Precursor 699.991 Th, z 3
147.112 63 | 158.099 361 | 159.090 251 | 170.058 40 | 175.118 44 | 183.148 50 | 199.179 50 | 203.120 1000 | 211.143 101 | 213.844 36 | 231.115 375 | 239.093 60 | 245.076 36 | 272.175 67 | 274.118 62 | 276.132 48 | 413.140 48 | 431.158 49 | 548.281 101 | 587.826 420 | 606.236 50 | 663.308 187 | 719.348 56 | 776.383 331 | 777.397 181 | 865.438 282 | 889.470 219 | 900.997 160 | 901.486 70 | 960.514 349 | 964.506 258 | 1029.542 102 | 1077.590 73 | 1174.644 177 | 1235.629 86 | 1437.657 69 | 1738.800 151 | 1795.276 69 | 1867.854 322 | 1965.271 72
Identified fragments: 147.112 is y1, 548.281 is y4, 663.308 is y5, 776.383 is y6, 889.470 is y7, 960.514 is y8, 1235.629 is y10, 719.348 is y12++, 1738.800 is y14, 1867.854 is y15, 231.115 is b2, 203.120 is a2, 245.076 is int. ED, 276.132 is int. FQ, 159.090 is Imm-W
Leading candidate: MVEDWDSFQAILDHTYK
Estimated confidence: firm
Also possible: none in contention
Modified residues: none
Molecular formula: C95H136N22O30S
Calculated monoisotopic mass: 2096.9513 Da
Intensity explained: 55%
Bonds covered: 10 of 16
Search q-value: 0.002
From protein: Actin-like protein 6A (ACTL6A, O96019)
Location: 92-108
Termini: one end was not made by the enzyme
Order not shown by the fragments: M1-V2, D4-W5, D6-S7, F8-Q9, H14-Y16

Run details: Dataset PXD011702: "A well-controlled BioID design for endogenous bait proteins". Species of origin: Homo sapiens. Sample details: strain: HCT116; material: cells; treatment: doxorubicin and biotin; dose: doxorubicin 1 µM; biotin 50 µM; time: 24 h; medium: McCoy's 5A with dialyzed FBS; extract: streptavidin enrichment of biotinylated proteins. Enzyme used for proteolysis: trypsin. The measurements were made on Q Exactive. Peaks come from MaxQuant's processed lists, in which most multiply charged fragments are given as 1+.